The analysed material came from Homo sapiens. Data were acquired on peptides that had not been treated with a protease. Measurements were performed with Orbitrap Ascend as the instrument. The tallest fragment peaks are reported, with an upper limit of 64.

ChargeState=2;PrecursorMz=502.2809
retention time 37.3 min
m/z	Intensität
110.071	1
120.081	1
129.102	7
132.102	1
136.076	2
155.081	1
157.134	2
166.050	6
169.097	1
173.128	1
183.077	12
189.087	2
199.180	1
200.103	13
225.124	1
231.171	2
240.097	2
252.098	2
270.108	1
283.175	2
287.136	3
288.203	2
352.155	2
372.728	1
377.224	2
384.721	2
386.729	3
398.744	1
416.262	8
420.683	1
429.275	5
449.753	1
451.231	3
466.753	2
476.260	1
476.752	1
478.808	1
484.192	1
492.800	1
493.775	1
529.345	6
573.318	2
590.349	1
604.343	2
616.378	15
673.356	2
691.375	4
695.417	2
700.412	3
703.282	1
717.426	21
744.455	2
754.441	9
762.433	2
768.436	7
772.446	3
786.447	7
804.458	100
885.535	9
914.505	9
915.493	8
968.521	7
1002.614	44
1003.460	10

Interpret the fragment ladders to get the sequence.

The neutral mass of the precursor (m/z 502.2809, 2+) is 1002.547 Da.

y ions in order from the C-terminus, measured from water plus a proton (19.018):
y1 132.102: +113.084 = L/I
y2 288.203: +156.101 = R
y3 416.262: +128.059 = Q
y4 529.345: +113.083 = L/I
y5 616.378: +87.033 = S
y6 717.426: +101.048 = T
y7 804.458: +87.032 = S
Last y ion to whole peptide (MH+): 199.10 = possibly A + Q

b series, read from the N-terminus, starting from a proton (1.007):
b2 200.103: +199.096 = possibly A + Q
b3 287.136: +87.033 = S

The steps fix [199.096]STSLQRL, where a mass stands for residues that they leave open. Leu and Ile weigh the same, so both are written L.

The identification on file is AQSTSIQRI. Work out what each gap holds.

AQ accounts for the 199.096 gap (calc. 199.096).
Its calculated mass is 1002.546 Da, and the precursor gives 1002.547.

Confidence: 0.99
Fragment matches:
- y1, 132.102
- b2-NH3, 183.077
- int(ST), 189.087
- b2, 200.103
- b3-NH3, 270.108
- b3, 287.136
- y2, 288.203
- y3, 416.262
- y4, 529.345
- y5, 616.378
- y6, 717.426
- y7-H2O, 786.447
- y7, 804.458
- y8-H2O, 914.505
- y8-NH3, 915.493